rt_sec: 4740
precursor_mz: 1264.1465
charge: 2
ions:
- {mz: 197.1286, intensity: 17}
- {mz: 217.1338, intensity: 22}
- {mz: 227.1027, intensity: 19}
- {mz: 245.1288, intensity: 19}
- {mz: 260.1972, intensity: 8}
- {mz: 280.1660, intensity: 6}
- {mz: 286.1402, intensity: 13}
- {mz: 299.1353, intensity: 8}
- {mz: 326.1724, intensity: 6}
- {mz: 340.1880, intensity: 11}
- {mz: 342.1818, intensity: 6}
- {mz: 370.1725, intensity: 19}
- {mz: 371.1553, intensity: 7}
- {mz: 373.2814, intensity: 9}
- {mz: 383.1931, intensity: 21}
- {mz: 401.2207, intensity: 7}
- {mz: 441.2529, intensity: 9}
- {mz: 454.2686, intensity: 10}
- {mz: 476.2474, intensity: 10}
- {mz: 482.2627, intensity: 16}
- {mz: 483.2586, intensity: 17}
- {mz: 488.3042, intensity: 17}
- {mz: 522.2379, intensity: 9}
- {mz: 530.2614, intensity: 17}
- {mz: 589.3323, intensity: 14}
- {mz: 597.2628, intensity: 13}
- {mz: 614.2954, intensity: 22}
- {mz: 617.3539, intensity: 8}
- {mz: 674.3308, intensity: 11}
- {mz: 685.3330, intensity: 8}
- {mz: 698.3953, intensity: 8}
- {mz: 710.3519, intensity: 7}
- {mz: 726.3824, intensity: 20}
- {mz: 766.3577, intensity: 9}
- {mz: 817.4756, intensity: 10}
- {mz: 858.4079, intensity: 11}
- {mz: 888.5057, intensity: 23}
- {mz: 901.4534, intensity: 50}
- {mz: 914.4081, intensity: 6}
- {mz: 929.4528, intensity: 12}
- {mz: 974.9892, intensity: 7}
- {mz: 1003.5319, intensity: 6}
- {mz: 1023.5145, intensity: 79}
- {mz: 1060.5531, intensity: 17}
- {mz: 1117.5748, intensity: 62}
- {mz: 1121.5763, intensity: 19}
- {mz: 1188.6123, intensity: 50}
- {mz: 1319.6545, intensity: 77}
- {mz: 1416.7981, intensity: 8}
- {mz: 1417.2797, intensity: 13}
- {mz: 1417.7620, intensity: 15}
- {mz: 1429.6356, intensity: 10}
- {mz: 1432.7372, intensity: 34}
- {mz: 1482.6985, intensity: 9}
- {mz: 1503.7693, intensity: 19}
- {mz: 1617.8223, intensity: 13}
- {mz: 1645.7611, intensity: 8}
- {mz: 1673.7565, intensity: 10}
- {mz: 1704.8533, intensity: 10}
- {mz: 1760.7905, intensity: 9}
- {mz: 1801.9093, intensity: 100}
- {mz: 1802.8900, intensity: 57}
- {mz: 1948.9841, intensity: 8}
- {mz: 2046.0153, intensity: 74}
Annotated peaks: y(2) +IK 260.1972 | y(3) +L 373.2814 | y(4) +D 488.3042 | y(5) +E 617.3539 | y(7) +SL 817.4756 | y(8) +A 888.5057 | y(9) +D 1003.5319 | y(10) +G 1060.5531 | y(11) +G 1117.5748 | y(12) +A 1188.6123 | y(13) +M 1319.6545 | y(14) +I 1432.7372 | y(15) +A 1503.7693 | y(16) +N 1617.8223 | y(17) +S 1704.8533 | y(18) +P 1801.9093 | y(18) 2+ 901.4534 | y(19) +F 1948.9841 | y(19) 2+ 974.9892 | y(20) +P 2046.0153 | y(20) 2+ 1023.5145 | y(22) 2+ +PV 1121.5763 | b(3) +GVE 286.1402 | b(4) +P 383.1931 | b(5) +V 482.2627 | b(7) +PF 726.3824 | a(5) 454.2686 | int PV 197.1286 | int PF-CO 217.1338 | int EP 227.1027 | int PF 245.1288 | int PSN 299.1353 | int VEP 326.1724 | int PFP 342.1818 | int PSNA 370.1725 | int PVPF 441.2529 | int PSNAI 483.2586 | int PFPSNA 614.2954
Assignment: GVEPVPFPSNAIMAGGDASLEDLIK
Estimated confidence: 0.99
Molecular formula: C112H179N27O37S
Calculated mass: 2526.2676 Da
Precursor error: +4.3 ppm
Intensity explained: 76%
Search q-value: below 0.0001
From protein: Predicted Zn-dependent protease or its inactivated homolog (SAMN05192540_3635, A0A1H4U046)
Location: 323-347
Residues the ladder does not order: G1-E3, S19-L20, I24-K25

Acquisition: Sample organism: Maribacter sp. MAR_2009_72. Conditions of this sample: strain: MAR_2009_72 (DSM 29384); material: cells; medium: HaHa_100V with 0.3 g/L casamino acids; treatment: galactose; dose: 2 g/L; time: harvest at OD600 0.25. Cleaved with trypsin. Fragment spectra were generated by HCD and measured on Q Exactive HF.